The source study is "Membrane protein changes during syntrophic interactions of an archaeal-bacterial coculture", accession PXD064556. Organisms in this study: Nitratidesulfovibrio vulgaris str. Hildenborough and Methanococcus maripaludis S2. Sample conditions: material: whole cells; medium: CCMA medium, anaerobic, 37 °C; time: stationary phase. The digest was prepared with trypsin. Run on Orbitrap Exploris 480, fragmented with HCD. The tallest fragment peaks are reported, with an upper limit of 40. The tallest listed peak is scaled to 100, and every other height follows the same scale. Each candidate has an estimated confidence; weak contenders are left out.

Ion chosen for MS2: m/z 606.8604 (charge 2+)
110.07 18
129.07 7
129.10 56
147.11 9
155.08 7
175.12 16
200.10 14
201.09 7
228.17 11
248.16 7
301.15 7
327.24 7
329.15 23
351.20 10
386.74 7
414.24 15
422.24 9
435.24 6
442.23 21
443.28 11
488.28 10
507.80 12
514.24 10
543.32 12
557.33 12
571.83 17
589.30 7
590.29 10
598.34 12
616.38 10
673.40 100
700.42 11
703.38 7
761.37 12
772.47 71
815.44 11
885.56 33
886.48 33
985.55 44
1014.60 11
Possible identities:
  VKVADVNVVNR - confident, 99%
Mods: none; Elemental formula: C52H93N17O16; Error: +6.3 ppm; Matched intensity: 23%; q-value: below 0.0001; Protein match: Large ribosomal subunit protein uL23 (rplW, Q72CH8); Taxon: Nitratidesulfovibrio vulgaris; Order not shown by the fragments: V6-N10
Peak identities: y9 at 985.55; y8 at 886.48; y1 at 175.12; int. KVAD at 414.24; y10 2+ at 557.33; b2 at 228.17; y6 at 700.42; y7 at 815.44; b3 at 327.24
Looks chimeric with: AGAELVGKEIAR, 2+, precursor 607.35. Ions: b2 at 129.07; b3 at 200.10; b4 at 329.15; b5 at 442.23; y4 at 488.28; y5 at 616.38; y6 at 673.40; y7 at 772.47; y8 at 885.56; y9 at 1014.60